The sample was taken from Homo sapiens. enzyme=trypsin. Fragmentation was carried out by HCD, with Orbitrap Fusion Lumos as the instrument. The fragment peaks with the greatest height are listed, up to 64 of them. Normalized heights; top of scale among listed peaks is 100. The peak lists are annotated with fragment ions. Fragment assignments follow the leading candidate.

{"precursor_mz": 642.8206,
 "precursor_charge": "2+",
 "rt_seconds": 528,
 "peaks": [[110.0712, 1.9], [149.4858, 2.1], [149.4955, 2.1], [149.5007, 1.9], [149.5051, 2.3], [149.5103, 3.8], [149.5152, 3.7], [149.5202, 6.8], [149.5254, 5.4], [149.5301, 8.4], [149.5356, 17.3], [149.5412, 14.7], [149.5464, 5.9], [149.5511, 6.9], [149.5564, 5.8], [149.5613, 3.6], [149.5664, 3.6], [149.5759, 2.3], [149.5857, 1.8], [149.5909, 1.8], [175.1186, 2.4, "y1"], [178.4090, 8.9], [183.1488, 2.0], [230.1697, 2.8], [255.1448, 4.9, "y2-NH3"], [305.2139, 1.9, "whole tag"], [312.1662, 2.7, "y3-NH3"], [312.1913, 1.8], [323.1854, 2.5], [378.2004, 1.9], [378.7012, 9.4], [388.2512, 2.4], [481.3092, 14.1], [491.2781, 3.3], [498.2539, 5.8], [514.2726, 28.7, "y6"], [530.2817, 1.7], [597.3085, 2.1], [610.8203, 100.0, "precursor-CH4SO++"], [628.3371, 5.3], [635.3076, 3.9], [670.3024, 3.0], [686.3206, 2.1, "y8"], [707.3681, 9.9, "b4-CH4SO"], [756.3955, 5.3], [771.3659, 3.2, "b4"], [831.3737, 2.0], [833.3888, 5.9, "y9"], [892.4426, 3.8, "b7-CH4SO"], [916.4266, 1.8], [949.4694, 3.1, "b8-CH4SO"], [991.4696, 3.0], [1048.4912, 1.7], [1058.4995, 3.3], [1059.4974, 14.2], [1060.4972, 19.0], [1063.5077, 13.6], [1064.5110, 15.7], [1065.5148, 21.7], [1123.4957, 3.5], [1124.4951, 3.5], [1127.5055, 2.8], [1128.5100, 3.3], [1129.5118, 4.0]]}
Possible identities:
1. [+304.2071]-M[+15.9949]FGDAGGGPR (75%)
Neutral mass: 1283.627 Da